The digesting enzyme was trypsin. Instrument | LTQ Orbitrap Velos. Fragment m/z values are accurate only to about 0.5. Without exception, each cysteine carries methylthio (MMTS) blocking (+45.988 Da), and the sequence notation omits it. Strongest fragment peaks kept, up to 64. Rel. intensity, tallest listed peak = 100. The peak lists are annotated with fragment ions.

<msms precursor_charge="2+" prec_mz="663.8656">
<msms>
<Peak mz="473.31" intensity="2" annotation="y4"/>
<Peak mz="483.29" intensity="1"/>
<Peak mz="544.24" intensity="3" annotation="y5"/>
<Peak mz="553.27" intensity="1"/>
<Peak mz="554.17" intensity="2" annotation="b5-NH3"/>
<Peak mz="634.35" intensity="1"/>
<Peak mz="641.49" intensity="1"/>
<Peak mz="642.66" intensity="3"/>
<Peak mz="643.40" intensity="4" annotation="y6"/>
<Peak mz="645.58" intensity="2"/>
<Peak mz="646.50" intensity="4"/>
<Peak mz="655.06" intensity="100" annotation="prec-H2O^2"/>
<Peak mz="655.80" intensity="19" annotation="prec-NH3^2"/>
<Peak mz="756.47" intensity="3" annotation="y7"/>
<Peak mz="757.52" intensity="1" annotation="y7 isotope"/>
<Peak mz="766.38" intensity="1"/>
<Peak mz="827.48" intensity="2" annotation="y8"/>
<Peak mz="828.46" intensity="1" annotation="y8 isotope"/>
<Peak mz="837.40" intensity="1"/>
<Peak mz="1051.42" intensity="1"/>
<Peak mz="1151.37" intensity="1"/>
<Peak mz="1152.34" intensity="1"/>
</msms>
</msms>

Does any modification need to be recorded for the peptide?
The answer is no.

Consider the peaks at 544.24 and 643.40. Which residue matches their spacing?
Measured gap 99.16 versus residue mass 99.07: a match to valine (V).

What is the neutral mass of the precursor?
1325.717 Da, the result of (m/z minus 1.00728) times 2.

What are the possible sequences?
QFSHAIVAGIQR (0.99)